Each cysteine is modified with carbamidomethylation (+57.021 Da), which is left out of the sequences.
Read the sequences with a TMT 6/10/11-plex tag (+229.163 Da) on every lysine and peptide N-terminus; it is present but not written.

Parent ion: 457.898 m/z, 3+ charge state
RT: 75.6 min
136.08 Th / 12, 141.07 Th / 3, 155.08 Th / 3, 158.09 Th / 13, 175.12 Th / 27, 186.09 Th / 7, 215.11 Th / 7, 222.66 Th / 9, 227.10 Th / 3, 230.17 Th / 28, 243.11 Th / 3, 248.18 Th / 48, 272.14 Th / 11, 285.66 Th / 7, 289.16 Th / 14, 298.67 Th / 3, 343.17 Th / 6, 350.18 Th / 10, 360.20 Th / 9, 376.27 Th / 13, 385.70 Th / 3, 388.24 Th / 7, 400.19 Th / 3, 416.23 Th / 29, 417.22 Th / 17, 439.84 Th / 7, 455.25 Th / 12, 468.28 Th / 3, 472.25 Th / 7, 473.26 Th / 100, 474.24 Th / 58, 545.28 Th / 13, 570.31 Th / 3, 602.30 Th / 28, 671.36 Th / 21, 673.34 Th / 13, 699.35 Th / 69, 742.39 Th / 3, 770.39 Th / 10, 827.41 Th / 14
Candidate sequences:
1) GEGPEAGAGGAGGR (confident, 99%)
Chemical formula: C52[13C]4H91N18[15N]O21 | Calculated monoisotopic mass: 1370.6741 Da | Explained intensity: 81% | Bond coverage: 11 of 13 | Organism: Homo sapiens | Observed mass: 1370.672 Da | Stretches of unproven order: G1-E2
Peak identities: y1+ +R 175.12, y3+ +GG 289.16, y4+ +A 360.20, y5+ +G 417.22, y6+ +G 474.24, y7+ +A 545.28, y8+ +G 602.30, y9+ +A 673.34, b2+ +GE 416.23, b3+ +G 473.26, b4+ +P 570.31, b5+ +E 699.35, b6+ +A 770.39, b7+ +G 827.41, y1-NH3+ 158.09, y2-NH3+ 215.11, y3-NH3+ 272.14, y4-NH3+ 343.17, y5-NH3+ 400.19, b3-H2O+ 455.25, a2+ 388.24, a5+ 671.36, a6+ 742.39, int GP 155.08, int GAG 186.09, int PE 227.10, int GAGG 243.11, tag ion 230.17

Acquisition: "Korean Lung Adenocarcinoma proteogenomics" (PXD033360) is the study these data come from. The sample analysed here came from Homo sapiens. Sample conditions: material: lung tissue; clinical group: never-smoker lung adenocarcinoma without EGFR or ALK alteration; extract: tryptic peptides, high-pH reversed-phase fraction, global proteome; fraction: 22. The protein sample was treated with trypsin for digestion. The mass spectrometer used was Q Exactive, with HCD as the fragmentation method.